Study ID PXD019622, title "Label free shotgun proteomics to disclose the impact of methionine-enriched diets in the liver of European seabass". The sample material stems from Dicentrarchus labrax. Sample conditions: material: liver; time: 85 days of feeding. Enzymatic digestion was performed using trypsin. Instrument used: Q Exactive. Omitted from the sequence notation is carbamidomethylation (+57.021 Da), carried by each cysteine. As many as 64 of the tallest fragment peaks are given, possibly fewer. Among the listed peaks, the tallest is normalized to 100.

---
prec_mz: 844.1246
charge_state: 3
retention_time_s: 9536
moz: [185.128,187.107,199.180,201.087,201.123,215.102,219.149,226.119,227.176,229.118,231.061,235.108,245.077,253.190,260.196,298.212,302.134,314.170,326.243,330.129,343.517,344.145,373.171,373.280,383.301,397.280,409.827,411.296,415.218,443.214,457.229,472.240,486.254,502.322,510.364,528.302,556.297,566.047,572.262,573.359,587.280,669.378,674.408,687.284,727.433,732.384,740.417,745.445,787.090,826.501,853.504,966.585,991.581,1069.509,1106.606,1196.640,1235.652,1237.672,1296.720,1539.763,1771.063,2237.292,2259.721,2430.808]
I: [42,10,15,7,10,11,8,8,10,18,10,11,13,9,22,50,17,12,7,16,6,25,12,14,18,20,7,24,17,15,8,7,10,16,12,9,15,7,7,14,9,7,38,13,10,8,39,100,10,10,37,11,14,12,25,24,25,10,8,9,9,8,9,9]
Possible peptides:
1. IAIIVDDIIDDVEDFVATAEILK, very high
Chemical formula: C115H188N24O39
Explained intensity: 79%
Bond coverage: 17 of 22
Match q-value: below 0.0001
Protein: Ribose-phosphate pyrophosphokinase N-terminal domain-containing protein (LOC127354346, A0A8C4DF07)
Measured neutral mass: 2529.352 Da
Order taken from the database: I1-A2, F15-V16, L22-K23
Fragment annotation: 260.196 is y2 | 373.280 is y3 | 502.322 is y4 | 573.359 is y5 | 674.408 is y6 | 745.445 is y7 | 991.581 is y9 | 1106.606 is y10 | 1235.652 is y11 | 185.128 is b2 | 298.212 is b3 | 411.296 is b4 | 510.364 is b5 | 740.417 is b7 | 853.504 is b8 | 966.585 is b9 | 1196.640 is b11 | 1539.763 is b14 | 727.433 is y7-H2O | 826.501 is y8-H2O | 383.301 is a4 | 187.107 is internal VD-CO | 199.180 is internal II-CO | 201.087 is internal AE | 201.123 is internal DI-CO | 215.102 is internal VD | 227.176 is internal II | 229.118 is internal DI | 231.061 is internal DD | 245.077 is internal ED | 302.134 is internal TAE | 314.170 is internal AEI | 326.243 is internal IIV | 330.129 is internal VDD | 344.145 is internal DDI | 373.171 is internal ATAE | 397.280 is internal AIIV | 415.218 is internal TAEI | 443.214 is internal IVDD | 457.229 is internal DDII